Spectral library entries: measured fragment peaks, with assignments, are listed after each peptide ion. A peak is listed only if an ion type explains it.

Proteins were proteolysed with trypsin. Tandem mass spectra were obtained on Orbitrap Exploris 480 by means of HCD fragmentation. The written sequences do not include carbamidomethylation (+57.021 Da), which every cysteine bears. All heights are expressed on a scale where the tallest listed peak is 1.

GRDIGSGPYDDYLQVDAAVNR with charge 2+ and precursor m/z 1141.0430
112.087:0.039 immonium R-NH3
175.119:0.189 y1
197.103:0.037 b2-NH3
214.130:0.063 b2
272.136:0.065 y2-NH3
312.132:0.045 b3-NH3
329.155:0.184 b3
459.266:0.035 y4
530.304:1.000 y5
586.295:0.058 b6
643.319:0.056 b7
645.330:0.084 y6
872.460:0.047 y8
1018.457:0.491 b10
1132.045:0.124 precursor-H2O++
1132.549:0.314 precursor-NH3++
1133.493:0.551 b11
1148.600:0.363 y10
1263.633:0.413 y11
1638.793:0.048 y14
1695.824:0.041 y15
1696.817:0.055 y15 M+1
1751.801:0.464 b16
1952.902:0.062 y18
2067.942:0.046 y19
2106.964:0.038 b20
Posterior probability: 99%

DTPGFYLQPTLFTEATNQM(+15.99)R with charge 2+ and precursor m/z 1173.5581
101.071:0.026 immonium Q
155.081:0.049 internal PG
175.120:0.049 y1
277.155:0.017 internal YL
302.151:0.113 internal PGF
311.139:0.017 internal FY
371.160:0.046 b4
405.213:0.028 internal YLQ
424.226:0.021 internal FYL
450.215:0.018 y3
465.214:0.129 internal PGFY
490.231:0.039 a5
500.221:0.041 b5-H2O
518.221:0.080 b5
564.259:0.029 y4
578.297:0.146 internal PGFYL
663.279:0.087 b6-H2O
665.306:0.035 y5
672.344:0.018 y6-CH4SO
681.288:0.086 b6
706.355:0.341 internal PGFYLQ
736.336:0.079 y6
766.380:0.026 a7
776.362:0.115 b7-H2O
794.373:0.139 b7
865.387:0.050 y7
902.439:0.031 y8-CH4SO
904.421:0.090 b8-H2O
922.427:0.150 b8
966.430:0.106 y8
1033.521:0.018 y18-CH4SO++
1034.030:0.033 y18-CH4SO++ M+1
1065.529:0.094 y18++
1113.501:0.130 y9
1226.568:0.047 y10
1263.643:0.018 y11-CH4SO
1327.649:0.041 y11
1360.686:0.344 y12-CH4SO
1407.672:0.046 y12-NH3
1424.686:1.000 y12
1535.707:0.044 y13-NH3
1552.740:0.193 y13
1601.836:0.052 y14-CH4SO
1665.845:0.127 y14
1828.898:0.063 y15
Posterior probability: 99%